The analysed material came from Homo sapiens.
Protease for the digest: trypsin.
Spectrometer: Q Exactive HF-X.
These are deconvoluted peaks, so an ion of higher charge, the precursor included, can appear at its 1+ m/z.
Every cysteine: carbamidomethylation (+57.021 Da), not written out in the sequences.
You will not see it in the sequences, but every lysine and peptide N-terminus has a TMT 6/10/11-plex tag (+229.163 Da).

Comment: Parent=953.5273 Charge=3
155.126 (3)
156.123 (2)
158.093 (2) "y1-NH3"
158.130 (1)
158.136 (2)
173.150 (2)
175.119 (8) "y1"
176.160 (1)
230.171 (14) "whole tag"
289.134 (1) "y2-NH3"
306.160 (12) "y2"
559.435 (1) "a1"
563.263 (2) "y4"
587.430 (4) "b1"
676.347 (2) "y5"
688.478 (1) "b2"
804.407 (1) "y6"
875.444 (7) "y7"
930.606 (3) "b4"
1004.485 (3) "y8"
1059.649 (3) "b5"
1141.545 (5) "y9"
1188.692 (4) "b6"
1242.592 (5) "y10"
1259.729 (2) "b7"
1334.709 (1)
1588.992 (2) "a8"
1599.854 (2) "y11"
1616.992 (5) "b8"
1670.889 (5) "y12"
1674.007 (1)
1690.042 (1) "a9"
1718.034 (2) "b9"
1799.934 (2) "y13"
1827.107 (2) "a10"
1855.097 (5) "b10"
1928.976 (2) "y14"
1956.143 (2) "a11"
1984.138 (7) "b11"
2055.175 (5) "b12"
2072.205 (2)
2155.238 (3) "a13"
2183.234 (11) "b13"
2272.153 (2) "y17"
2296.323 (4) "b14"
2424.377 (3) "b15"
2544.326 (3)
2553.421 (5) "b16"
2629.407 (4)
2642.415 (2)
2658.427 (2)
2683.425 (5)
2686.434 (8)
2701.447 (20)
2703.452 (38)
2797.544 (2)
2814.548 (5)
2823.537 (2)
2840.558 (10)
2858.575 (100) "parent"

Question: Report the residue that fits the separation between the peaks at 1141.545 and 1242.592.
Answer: The two peaks differ by 101.047; this matches threonine (T), residue mass 101.048.

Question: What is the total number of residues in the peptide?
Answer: It has 18 residues.

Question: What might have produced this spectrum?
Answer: {"KTLEEEAKTHEAQIQEMR": "very strong, 99%"}